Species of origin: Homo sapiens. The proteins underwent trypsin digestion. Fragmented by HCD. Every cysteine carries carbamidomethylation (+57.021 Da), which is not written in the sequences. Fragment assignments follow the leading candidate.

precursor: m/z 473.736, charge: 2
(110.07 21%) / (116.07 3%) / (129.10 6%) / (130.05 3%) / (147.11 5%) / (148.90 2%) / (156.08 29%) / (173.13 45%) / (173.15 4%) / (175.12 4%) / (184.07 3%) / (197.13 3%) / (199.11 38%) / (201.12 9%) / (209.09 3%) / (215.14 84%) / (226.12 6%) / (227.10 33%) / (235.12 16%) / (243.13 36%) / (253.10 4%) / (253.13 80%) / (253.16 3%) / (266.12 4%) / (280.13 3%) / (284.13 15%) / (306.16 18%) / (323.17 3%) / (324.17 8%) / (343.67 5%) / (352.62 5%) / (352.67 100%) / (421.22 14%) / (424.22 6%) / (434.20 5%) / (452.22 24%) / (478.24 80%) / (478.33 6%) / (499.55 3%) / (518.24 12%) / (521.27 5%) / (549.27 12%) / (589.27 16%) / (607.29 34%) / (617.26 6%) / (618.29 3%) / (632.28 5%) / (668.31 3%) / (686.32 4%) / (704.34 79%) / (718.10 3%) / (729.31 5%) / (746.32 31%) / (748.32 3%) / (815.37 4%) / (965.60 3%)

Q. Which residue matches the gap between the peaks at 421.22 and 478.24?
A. The separation is 57.02, consistent with glycine (G) at residue mass 57.02.

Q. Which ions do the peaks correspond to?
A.
156.08,y1 +H
253.13,y2 +P
324.17,y3 +A
421.22,y4 +P
478.24,y5 +G
607.29,y6 +E
704.34,y7 +P
352.67,y7^2
243.13,b2 +LE
235.12,y2-H2O
589.27,y6-H2O
686.32,y7-H2O
343.67,y7-H2O^2
815.37,y8-H2O
215.14,a2
199.11,int EP-CO
209.09,int EP-H2O
227.10,int EP
284.13,int PEG
323.17,int GPAP
452.22,int PEGPA
549.27,int PEGPAP
110.07,imm(H)

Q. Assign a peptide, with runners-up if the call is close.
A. LEPEGPAPH
Match probability: 99%

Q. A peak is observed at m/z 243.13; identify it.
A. The peak at m/z 243.13 is the ion b2, which here means the first 2 residues (LE), charge 1+.

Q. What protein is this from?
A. Anoctamin-9 (ANO9, A1A5B4), residues 95 to 103; the same sequence is also encoded elsewhere (other genes: 1).